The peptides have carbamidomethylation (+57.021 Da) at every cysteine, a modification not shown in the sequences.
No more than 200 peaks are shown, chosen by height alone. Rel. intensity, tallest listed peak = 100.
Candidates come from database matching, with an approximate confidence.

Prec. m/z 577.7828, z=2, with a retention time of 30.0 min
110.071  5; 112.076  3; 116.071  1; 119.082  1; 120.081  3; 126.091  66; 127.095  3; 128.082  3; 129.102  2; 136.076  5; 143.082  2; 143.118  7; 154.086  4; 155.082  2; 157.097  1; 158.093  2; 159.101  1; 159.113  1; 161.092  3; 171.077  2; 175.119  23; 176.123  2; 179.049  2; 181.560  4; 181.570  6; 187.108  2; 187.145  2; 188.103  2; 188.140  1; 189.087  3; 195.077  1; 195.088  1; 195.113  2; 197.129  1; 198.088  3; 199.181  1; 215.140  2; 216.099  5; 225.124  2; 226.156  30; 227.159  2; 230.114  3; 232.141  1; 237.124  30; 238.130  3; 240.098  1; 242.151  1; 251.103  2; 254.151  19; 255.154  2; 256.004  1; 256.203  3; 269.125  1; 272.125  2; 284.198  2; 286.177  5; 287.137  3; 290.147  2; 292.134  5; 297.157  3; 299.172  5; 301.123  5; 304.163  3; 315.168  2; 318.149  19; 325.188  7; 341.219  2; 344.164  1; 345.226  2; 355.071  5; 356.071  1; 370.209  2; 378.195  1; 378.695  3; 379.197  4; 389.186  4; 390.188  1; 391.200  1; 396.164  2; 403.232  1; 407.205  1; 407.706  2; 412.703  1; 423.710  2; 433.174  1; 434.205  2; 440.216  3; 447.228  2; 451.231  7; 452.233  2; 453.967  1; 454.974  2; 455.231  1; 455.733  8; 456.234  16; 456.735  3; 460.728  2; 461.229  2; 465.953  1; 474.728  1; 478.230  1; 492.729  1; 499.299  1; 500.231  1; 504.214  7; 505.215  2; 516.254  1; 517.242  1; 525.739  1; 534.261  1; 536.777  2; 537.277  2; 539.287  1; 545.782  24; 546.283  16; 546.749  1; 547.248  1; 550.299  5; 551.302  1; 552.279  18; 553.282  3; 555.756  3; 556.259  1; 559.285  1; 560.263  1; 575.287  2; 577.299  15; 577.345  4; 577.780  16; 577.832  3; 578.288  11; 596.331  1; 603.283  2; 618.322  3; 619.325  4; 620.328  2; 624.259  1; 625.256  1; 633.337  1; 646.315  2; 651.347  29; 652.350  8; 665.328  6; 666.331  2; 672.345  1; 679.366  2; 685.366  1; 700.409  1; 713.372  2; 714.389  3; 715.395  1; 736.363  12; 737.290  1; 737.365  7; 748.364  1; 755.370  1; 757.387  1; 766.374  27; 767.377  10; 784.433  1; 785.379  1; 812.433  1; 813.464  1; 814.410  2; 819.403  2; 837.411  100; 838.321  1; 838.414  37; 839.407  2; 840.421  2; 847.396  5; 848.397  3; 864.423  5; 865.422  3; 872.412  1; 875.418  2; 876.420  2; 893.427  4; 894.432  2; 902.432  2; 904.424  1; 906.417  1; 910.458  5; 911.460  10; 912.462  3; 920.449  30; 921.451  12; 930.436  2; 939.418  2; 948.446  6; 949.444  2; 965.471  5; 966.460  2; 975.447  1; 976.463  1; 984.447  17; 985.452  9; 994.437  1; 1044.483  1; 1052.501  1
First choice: K(ac)M(ox)ADVTFER (confident)
Modifications: acetylation on K1 and oxidation on M2; Elemental formula: C49H79N13O17S; Precursor error: +6.3 ppm; Matched intensity: 56%; Bond coverage: 8 of 8; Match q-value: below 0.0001; Source protein: Vacuolar protein 8 (VAC8, P39968); Species: Saccharomyces cerevisiae; Measured neutral mass: 1153.551 Da
Interpreted peaks: imm(F) 120.081; imm(K(ac)-NH3) 126.091; imm(K(ac)-NH3) M+1 127.095; a(1)+ 143.118; y(1)-NH3+ 158.093; y(1)+ 175.119; y(1)+ M+1 176.123; b(2)-CH4SO+ 254.151; b(2)-CH4SO+ M+1 255.154; y(2)-NH3+ 287.137; b(2)-NH3+ 301.123; y(2)+ 304.163; b(2)+ 318.149; b(3)-CH4SO+ 325.188; b(3)+ 389.186; b(3)+ M+1 390.188; internal-M(ox)ADV 433.174; y(3)-NH3+ 434.205; b(4)-CH4SO+ 440.216; y(3)+ 451.231; y(3)+ M+1 452.233; y(8)-CH4SO++ 460.728; y(8)-CH4SO++ M+1 461.229; y(8)++ 492.729; b(4)+ 504.214; b(4)+ M+1 505.215; b(5)-CH4SO+ 539.287; precursor-CH4SO++ 545.782; precursor-CH4SO++ M+1 546.283; y(4)+ 552.279; y(4)+ M+1 553.282; a(5)+ 575.287; precursor++ 577.780; b(5)+ 603.283; y(5)-H2O+ 633.337; y(5)+ 651.347; y(5)+ M+1 652.350; y(6)-H2O+ 748.364; y(6)+ 766.374; y(6)+ M+1 767.377; y(7)-H2O+ 819.403; y(7)+ 837.411; y(7)+ M+1 838.414; y(8)-CH4SO+ 920.449; y(8)-CH4SO+ M+1 921.451; y(8)+ 984.447; y(8)+ M+1 985.452

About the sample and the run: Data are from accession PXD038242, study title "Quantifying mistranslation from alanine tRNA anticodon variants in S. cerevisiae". organism=Saccharomyces cerevisiae. Sample conditions: material: cells; medium: medium lacking leucine and uracil. The digest was prepared with trypsin. MS2 spectra: HCD, acquired on Orbitrap Eclipse.